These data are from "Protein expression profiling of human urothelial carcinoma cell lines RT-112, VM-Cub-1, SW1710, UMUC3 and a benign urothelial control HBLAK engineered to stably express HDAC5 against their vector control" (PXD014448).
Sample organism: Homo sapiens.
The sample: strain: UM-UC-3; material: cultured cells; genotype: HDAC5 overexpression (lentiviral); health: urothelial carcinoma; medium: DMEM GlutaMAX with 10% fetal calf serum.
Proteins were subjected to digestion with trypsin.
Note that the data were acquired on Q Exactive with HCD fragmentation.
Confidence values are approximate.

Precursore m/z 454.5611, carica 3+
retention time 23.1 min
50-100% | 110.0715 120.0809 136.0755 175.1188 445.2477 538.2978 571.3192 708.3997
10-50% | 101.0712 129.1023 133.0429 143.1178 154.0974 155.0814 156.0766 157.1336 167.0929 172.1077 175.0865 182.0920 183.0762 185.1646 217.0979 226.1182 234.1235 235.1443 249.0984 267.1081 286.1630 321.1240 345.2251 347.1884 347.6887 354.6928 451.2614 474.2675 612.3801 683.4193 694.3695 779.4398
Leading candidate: NFYVEHPEVAR as its M+1 isotope (85%)
PTMs: none | Formula: C62H89N17O18 | Explained intensity: 39% | Cleavages seen: 5 of 10 | Measured neutral mass: 1360.661 Da (M+1 peak) | Residues the ladder does not order: N1-E5, V9-A10
Ions assigned: Imm-H = 110.0715, Imm-F = 120.0809, Imm-Y = 136.0755, y1 = 175.1188, a2 = 234.1235, y5^2 = 286.1630, y3 = 345.2251, y6^2 = 354.6928, y4 = 474.2675, y5 = 571.3192